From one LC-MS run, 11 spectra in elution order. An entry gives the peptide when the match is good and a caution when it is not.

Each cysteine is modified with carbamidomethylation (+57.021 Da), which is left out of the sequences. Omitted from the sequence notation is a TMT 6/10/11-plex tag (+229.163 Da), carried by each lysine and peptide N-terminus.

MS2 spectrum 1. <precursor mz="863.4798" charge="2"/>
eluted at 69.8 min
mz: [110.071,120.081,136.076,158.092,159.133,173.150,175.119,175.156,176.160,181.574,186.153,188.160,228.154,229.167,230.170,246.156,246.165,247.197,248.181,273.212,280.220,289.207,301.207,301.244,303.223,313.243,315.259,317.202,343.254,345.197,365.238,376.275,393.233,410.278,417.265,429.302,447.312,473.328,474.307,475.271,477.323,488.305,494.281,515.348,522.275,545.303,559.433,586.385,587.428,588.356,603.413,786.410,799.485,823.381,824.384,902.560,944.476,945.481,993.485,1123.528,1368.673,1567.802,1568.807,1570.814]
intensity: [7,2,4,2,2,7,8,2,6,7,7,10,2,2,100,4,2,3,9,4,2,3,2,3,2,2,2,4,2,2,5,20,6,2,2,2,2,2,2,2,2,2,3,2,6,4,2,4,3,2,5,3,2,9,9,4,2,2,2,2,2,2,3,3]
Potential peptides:
1) YEWDVAEARK as its M+1 isotope - probable, 90%
Chemical formula: C73[13C]8H123N17[15N]2O22
Theoretical neutral mass: 1723.9299 Da
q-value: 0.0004
Source protein: Elongation factor 2 (Eef2, P58252)
Organism: Mus musculus
Peaks accounted for:
mz,ion
136.076,Imm-Y
230.170,cleaved tag
365.238,a1
376.275,y1
393.233,b1
494.281,a2
515.348,y2-NH3
522.275,b2
586.385,y3-NH3
603.413,y3
823.381,b4
824.384,b4 isotope
902.560,y6
993.485,b6

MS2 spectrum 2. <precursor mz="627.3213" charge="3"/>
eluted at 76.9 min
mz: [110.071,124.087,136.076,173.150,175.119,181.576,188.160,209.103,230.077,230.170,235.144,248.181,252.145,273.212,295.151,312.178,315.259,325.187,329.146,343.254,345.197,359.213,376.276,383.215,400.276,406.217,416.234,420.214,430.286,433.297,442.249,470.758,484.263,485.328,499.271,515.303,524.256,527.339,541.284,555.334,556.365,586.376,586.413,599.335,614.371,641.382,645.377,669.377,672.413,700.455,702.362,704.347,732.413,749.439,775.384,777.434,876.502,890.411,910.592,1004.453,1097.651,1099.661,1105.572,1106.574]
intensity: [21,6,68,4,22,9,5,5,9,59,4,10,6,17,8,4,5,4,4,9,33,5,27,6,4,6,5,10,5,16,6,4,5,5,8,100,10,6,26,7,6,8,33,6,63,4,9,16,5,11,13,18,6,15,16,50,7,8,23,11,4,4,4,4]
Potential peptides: unknown

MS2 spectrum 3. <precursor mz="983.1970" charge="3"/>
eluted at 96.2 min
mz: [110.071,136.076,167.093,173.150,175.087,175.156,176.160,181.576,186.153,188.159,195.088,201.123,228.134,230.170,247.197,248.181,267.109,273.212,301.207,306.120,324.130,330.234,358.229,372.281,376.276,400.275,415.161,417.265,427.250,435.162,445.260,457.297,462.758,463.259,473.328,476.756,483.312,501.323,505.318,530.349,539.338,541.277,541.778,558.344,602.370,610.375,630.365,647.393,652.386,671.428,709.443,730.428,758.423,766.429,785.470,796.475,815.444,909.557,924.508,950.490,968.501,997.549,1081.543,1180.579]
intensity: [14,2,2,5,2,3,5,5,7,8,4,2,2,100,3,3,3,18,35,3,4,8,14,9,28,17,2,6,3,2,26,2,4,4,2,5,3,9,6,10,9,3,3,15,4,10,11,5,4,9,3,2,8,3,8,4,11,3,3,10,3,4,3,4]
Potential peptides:
1) AVTEQGHELSNEERNLLSVAYK as its M+2 isotope - confident, 99%
Chemical formula: C122[13C]8H211N33[15N]2O42
Theoretical neutral mass: 2944.5660 Da
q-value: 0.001
Source protein: 14-3-3 protein beta/alpha (Ywhab, Q9CQV8)
Organism: Mus musculus
Peaks accounted for:
mz,ion
110.071,Imm-H
136.076,Imm-Y
230.170,cleaved tag
273.212,a1
301.207,b1
306.120,int(GHE-H2O)
324.130,int(GHE)
372.281,a2
376.276,y1
400.275,b2
473.328,a3
476.756,b7(2+)
483.312,b3-H2O
501.323,b3
539.338,y2
541.277,b8(2+)
541.778,b8(2+) isotope
602.370,a4
610.375,y3
630.365,b4
709.443,y4
730.428,a5
758.423,b5
796.475,y5
815.444,b6
909.557,y6
924.508,y14-NH3(2+)
997.549,y15(2+)
1081.543,b8

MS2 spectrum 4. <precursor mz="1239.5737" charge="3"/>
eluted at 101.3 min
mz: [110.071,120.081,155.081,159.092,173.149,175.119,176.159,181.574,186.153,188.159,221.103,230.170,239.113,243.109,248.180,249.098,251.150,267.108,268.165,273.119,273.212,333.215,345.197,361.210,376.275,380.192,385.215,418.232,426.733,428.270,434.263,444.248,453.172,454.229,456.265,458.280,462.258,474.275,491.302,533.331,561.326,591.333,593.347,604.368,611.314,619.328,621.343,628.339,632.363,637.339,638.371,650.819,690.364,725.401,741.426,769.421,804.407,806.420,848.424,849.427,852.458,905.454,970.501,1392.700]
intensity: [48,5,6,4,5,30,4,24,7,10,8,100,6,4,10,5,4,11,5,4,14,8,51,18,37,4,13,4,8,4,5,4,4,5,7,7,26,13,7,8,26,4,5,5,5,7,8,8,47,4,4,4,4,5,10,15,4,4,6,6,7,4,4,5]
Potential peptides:
1) MTVAHM(ox)WFDNQIHEADTTEDQSGTSFDK as its M+1 isotope - likely, 65%
2) MTVAHMW(ox)FDNQIHEADTTEDQSGTSFDK as its M+1 isotope - unlikely, 25%
The doubt is over which residue is modified.
Source protein: Sodium/potassium-transporting ATPase subunit alpha-3 (Atp1a3, Q6PIC6)
Organism: Mus musculus
Peaks accounted for for the first candidate:
mz,ion
110.071,Imm-H
120.081,Imm-F
159.092,Imm-W
230.170,cleaved tag
239.113,int(HE-CO)
243.109,int(NQ)
249.098,int(HE-H2O)
251.150,int(IH)
267.108,int(HE)
273.119,int(QSG)
333.215,a1
361.210,b1
376.275,y1
380.192,int(IHE)
385.215,b5(2+)
434.263,a2
444.248,b2-H2O
453.172,int(HEAD)
462.258,b2
474.275,y2-NH3
491.302,y2
533.331,a3
561.326,b3
604.368,a4
621.343,y3-NH3
632.363,b4
638.371,y3
725.401,y4
741.426,a5
769.421,b5
852.458,b6-CH4SO
970.501,y7

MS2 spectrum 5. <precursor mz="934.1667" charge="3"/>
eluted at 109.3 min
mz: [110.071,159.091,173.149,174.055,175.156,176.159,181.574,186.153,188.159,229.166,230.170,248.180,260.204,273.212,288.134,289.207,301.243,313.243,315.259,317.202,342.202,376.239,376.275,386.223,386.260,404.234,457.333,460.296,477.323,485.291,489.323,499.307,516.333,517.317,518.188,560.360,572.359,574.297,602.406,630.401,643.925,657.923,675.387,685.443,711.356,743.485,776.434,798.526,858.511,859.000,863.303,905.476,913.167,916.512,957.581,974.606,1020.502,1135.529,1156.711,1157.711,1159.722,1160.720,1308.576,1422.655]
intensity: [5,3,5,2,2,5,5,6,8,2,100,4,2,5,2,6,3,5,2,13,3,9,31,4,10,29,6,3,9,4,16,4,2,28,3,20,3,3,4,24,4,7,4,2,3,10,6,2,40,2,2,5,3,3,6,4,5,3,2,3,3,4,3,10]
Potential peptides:
1) SSILLDVKPW(kyn)DDETDM(ox)TK - probable, 85%
Chemical formula: C114[13C]12H205N24[15N]3O41S
Theoretical neutral mass: 2799.4821 Da
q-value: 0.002
Peaks accounted for:
mz,ion
159.091,Imm-W
230.170,cleaved tag
288.134,int(PW(kyn))
289.207,a1
317.202,b1
342.202,int(LLD)
376.239,a2
376.275,y1
386.223,b2-H2O
404.234,b2
457.333,int(VK)
460.296,y2-NH3
477.323,y2
489.323,a3
499.307,b3-H2O
517.317,b3
518.188,int(PW(kyn)DD)
560.360,y3-CH4SO
572.359,int(DVK)
602.406,a4
630.401,b4
657.923,b8(2+)
675.387,y4-CH4SO
685.443,int(LDVK)
743.485,b5
776.434,y5-CH4SO
858.511,b6
859.000,b11(2+)
905.476,y6-CH4SO
916.512,b12(2+)
957.581,b7
1020.502,y13-H2O(2+)
1135.529,y8-CH4SO
1422.655,y10-CH4SO

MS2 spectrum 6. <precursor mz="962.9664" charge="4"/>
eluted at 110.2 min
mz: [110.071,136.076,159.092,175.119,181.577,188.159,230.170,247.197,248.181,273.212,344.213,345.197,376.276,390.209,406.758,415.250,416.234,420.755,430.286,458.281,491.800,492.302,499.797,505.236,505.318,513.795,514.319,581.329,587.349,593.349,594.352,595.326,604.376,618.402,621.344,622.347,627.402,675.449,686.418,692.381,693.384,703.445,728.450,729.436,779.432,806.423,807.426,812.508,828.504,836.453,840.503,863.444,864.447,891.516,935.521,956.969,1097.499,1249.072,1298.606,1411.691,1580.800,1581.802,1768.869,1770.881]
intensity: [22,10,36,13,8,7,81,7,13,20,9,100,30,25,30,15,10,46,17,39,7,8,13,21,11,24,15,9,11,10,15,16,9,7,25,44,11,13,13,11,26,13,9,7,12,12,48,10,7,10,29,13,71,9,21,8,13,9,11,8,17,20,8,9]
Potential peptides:
1) RAFVHWYVGEGM(ox)EEGEFSEAREDMAALEK as its M+1 isotope - probable, 85%
Chemical formula: C164[13C]8H257N41[15N]2O53S2
Theoretical neutral mass: 3846.8387 Da
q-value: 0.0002
Peaks accounted for:
mz,ion
110.071,Imm-H
136.076,Imm-Y
159.092,Imm-W
230.170,cleaved tag
376.276,y1
420.755,b5(2+)
505.318,y2
513.795,b6(2+)
587.349,b3-NH3
595.326,b7(2+)
604.376,b3
618.402,y3
675.449,a4
686.418,b4-NH3
703.445,b4
812.508,a5
840.503,b5
863.444,y13(2+)
891.516,y6

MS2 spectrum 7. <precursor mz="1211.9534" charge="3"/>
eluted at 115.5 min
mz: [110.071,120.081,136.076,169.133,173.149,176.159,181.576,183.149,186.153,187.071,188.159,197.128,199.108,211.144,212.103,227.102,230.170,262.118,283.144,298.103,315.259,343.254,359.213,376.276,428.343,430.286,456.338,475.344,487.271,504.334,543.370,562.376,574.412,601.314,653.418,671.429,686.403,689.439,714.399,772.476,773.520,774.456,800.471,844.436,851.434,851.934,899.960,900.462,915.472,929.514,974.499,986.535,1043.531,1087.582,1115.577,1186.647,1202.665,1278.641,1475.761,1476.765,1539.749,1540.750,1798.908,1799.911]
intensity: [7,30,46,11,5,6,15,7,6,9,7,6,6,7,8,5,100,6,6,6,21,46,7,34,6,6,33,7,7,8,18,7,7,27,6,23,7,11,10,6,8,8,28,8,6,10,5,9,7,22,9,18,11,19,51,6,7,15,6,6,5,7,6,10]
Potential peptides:
1) LLSQEEGEYFNVPVPPEGSEGNEELRQK as its M+1 isotope - confident, 99%
Chemical formula: C154[13C]8H252N38[15N]2O54
Theoretical neutral mass: 3631.8412 Da
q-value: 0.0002
Source protein: Protein kinase C beta type (Prkcb, P68404)
Organism: Mus musculus
Peaks accounted for:
mz,ion
120.081,Imm-F
136.076,Imm-Y
169.133,int(VP-CO)
187.071,int(EG)
197.128,int(VP)
199.108,int(PE-CO)
227.102,int(PE)
230.170,cleaved tag
262.118,int(FN)
315.259,a1
343.254,b1
376.276,y1
428.343,a2
456.338,b2
504.334,y2
543.370,b3
653.418,b4-H2O
671.429,b4
772.476,a5
773.520,y4
800.471,b5
851.434,y13(2+)
851.934,y13(2+) isotope
899.960,y14(2+)
900.462,y14(2+) isotope
929.514,b6
986.535,b7
1087.582,a8
1115.577,b8
1202.665,y8
1278.641,b9
1475.761,y11
1476.765,y11 isotope
1539.749,b11
1540.750,b11 isotope
1798.908,y14
1799.911,y14 isotope

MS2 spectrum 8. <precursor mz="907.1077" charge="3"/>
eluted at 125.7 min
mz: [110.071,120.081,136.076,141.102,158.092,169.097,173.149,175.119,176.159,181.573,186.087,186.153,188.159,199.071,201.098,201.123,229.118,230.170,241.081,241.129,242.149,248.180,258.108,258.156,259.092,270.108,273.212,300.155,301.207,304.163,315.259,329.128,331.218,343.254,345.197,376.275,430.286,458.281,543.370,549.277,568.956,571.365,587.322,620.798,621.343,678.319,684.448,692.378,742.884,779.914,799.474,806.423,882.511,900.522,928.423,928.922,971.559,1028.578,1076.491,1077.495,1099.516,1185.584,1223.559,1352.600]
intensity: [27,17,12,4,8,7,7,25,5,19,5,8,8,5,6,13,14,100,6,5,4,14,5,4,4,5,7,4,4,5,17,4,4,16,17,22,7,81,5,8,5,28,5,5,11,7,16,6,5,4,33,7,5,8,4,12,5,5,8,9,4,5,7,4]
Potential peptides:
1) LDILDTAGQEEFGAM(ox)REQYMR as its M+1 isotope - possible, 50%
2) LDILDTAGQEEFGAMREQYM(ox)R as its M+1 isotope - possible, 40%
The doubt is over which residue is modified.
Peaks accounted for for the first candidate:
mz,ion
120.081,Imm-F
136.076,Imm-Y
158.092,y1-NH3
175.119,y1
230.170,cleaved tag
315.259,a1
343.254,b1
430.286,a2
458.281,b2
543.370,a3
571.365,b3
684.448,b4
799.474,b5
882.511,b6-H2O
900.522,b6
971.559,b7
1028.578,b8

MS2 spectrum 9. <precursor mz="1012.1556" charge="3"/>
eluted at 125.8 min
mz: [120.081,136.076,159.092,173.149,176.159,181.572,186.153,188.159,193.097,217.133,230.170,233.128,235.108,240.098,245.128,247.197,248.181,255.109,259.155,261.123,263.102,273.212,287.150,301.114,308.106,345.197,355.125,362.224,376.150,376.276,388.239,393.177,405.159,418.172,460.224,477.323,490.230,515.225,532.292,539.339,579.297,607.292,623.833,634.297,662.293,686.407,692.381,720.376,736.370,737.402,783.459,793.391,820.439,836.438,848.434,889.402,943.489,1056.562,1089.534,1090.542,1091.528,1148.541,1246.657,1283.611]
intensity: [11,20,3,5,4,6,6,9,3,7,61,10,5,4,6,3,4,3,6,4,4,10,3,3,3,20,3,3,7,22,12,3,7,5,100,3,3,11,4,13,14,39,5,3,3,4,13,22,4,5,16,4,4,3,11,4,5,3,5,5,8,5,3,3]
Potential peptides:
1) DDFLQQN(deam)GYTPYDRFCPFYK as its M+1 isotope - probable, 85%
Chemical formula: C135[13C]8H199N29[15N]2O40S
Theoretical neutral mass: 3032.4420 Da
Source protein: V-type proton ATPase catalytic subunit A (Atp6v1a, P50516)
Organism: Mus musculus
Peaks accounted for:
mz,ion
120.081,Imm-F
136.076,Imm-Y
217.133,int(PF-CO)
230.170,cleaved tag
233.128,int(PY-CO)
235.108,int(DF-CO)
245.128,int(PF)
261.123,int(PY)
263.102,int(DF)
301.114,int(QN(deam)G)
308.106,int(FC)
345.197,b1
376.150,int(PYD)
376.276,y1
405.159,int(FCP)
460.224,b2
539.339,y2
579.297,a3
607.292,b3
623.833,y7(2+)
686.407,y3
692.381,a4
720.376,b4
783.459,y4
820.439,a5
848.434,b5
943.489,y5
1091.528,b7
1148.541,b8
1246.657,y7

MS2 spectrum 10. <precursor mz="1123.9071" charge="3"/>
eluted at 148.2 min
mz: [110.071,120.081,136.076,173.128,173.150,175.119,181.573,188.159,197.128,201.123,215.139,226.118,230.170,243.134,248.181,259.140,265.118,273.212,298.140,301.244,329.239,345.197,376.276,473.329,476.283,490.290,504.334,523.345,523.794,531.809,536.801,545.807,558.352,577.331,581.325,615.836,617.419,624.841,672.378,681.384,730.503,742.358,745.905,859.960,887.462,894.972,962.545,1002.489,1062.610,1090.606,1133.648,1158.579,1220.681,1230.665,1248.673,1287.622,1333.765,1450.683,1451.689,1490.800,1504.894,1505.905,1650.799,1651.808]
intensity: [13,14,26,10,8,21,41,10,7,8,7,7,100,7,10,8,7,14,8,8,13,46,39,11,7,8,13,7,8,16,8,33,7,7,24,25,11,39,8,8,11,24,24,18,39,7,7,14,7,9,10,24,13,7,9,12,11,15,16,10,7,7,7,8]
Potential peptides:
1) RTLSSSTQASIEIDSLYEGVDFYTSITR as its M+1 isotope - confident, 99%
Chemical formula: C144[13C]4H235N36[15N]O52
Theoretical neutral mass: 3367.6986 Da
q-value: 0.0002
Source protein: Heat shock-related 70 kDa protein 2 (Hspa2, P17156)
Organism: Mus musculus
Peaks accounted for:
mz,ion
120.081,Imm-F
136.076,Imm-Y
173.128,int(LS-CO)
175.119,y1
197.128,int(TL-H2O)
201.123,int(LS)
215.139,int(TL)
230.170,cleaved tag
243.134,int(IE)
259.140,y2-NH3
265.118,int(YT)
476.283,y4
536.801,b8-H2O(2+)
545.807,b8(2+)
577.331,y5
581.325,b9(2+)
615.836,b10-H2O(2+)
624.841,b10(2+)
672.378,b11-H2O(2+)
681.384,b11(2+)
745.905,b12(2+)
859.960,b14(2+)
887.462,y7
962.545,b7
1002.489,y8
1062.610,a8
1090.606,b8
1158.579,y10
1220.681,a10
1230.665,b10-H2O
1248.673,b10
1287.622,y11
1450.683,y12
1451.689,y12 isotope
1490.800,b12
1650.799,y14
1651.808,y14 isotope

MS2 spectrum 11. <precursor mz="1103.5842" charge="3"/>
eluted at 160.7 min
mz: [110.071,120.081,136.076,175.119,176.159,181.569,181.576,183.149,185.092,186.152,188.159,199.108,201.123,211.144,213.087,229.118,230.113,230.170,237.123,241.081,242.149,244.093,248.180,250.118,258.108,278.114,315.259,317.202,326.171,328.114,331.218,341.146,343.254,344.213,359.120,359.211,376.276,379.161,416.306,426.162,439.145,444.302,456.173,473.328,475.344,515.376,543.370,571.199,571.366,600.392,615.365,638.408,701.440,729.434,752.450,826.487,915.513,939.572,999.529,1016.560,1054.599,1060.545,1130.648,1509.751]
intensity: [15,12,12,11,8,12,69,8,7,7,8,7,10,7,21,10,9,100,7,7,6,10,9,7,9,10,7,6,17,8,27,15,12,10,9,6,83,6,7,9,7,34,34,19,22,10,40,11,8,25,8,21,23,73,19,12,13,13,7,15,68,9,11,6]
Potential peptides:
1) TLVGEPLDPDQDLQEADILTYNYVK as its M+1 isotope - confident, 99%
Chemical formula: C143[13C]8H237N31[15N]2O49
Theoretical neutral mass: 3306.7277 Da
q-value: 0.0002
Source protein: HECT domain E3 ubiquitin protein ligase 4 (Hectd4, E9Q2E4)
Organism: Mus musculus
Peaks accounted for:
mz,ion
136.076,Imm-Y
183.149,int(PL-CO)
185.092,int(DP-CO)
201.123,int(LD-CO)
211.144,int(PL)
213.087,int(DP)
229.118,int(LD)
230.113,int(QE-CO)
230.170,cleaved tag
242.149,int(LQ)
244.093,int(DQ)
250.118,int(YN-CO)
258.108,int(QE)
278.114,int(YN)
326.171,int(PLD)
328.114,int(DPD)
331.218,b1
341.146,int(PDQ)
359.120,int(DQD)
376.276,y1
379.161,int(TYN)
416.306,a2
444.302,b2
456.173,int(DPDQ)
475.344,y2
515.376,a3
543.370,b3
600.392,b4
638.408,y3
701.440,a5
729.434,b5
752.450,y4
826.487,b6
915.513,y5
939.572,b7
999.529,y6-NH3
1016.560,y6
1054.599,b8
1509.751,b12

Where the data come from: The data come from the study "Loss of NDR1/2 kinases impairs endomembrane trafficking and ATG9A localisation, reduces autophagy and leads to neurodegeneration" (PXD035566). The material is from Mus musculus. The study asks how loss of the kinases NDR1 and NDR2 in neurons affects brain proteostasis, endocytosis and autophagy. Hippocampi from five neuron-specific Ndr1/2 double knockout mice and five control littermates at postnatal day 20 were TMT 10-plex labelled and analysed for total proteome and phosphoproteome. Only two runs are deposited: one high-pH fraction of the total proteome acquired with two fragmentation methods. The protein sample was treated with trypsin for digestion. Setup: Orbitrap Eclipse, HCD.